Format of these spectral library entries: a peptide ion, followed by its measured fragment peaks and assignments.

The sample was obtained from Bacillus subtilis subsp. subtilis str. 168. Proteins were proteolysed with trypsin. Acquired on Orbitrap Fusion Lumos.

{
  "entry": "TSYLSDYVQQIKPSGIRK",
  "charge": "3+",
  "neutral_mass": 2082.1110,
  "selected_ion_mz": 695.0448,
  "mz_array": [129.102, 136.076, 143.082, 147.113, 148.107, 148.127, 154.726, 161.092, 178.281, 185.310, 189.087, 200.176, 220.552, 223.108, 249.160, 263.519, 269.170, 280.373, 306.213, 334.140, 352.151, 398.928, 424.470, 437.240, 438.343, 465.235, 471.016, 492.227, 502.988, 577.855, 625.998, 626.349, 627.388, 632.352, 632.686, 651.008, 657.405, 664.762, 668.678, 674.367, 689.041, 689.341, 690.610, 708.921, 709.422, 745.904, 760.046, 766.434, 785.497, 786.503, 791.392, 801.443, 809.950, 812.426, 853.900, 866.492, 884.477, 898.588, 948.024, 968.382, 991.540, 1026.639, 1140.715, 1154.698],
  "intensity_array": [0.07, 0.36, 0.03, 0.03, 0.04, 0.05, 0.03, 0.09, 0.37, 0.03, 0.18, 0.03, 0.03, 0.05, 0.10, 0.03, 0.04, 0.04, 0.03, 0.40, 0.22, 0.03, 0.03, 0.07, 0.03, 0.09, 0.03, 0.03, 0.03, 0.09, 0.04, 0.11, 0.09, 0.15, 0.25, 0.03, 0.21, 0.03, 0.04, 0.05, 0.12, 0.03, 0.04, 0.12, 0.14, 0.10, 0.04, 0.25, 0.04, 0.05, 0.04, 0.06, 1.00, 0.04, 0.04, 0.66, 0.03, 0.05, 0.47, 0.04, 0.07, 0.05, 0.04, 0.04],
  "label": ["y1-18", "Imm-Y", "", "y1", "", "", "", "a2", "", "", "b2", "", "", "", "", "", "", "", "", "b3-18", "b3", "", "", "a4", "", "b4", "", "", "", "y10^2+", "", "", "y11^2+", "y16^3+", "y16^3+ M+1", "", "y6", "", "", "", "precursor-18^3+", "", "", "y12^2+", "y12^2+ M+1", "", "", "y13^2+", "y7", "", "", "y14-17^2+", "y14^2+", "", "", "y15^2+", "", "y8", "y16^2+", "", "y17^2+", "y9", "", "y10"]
}
Probability correct: 0.99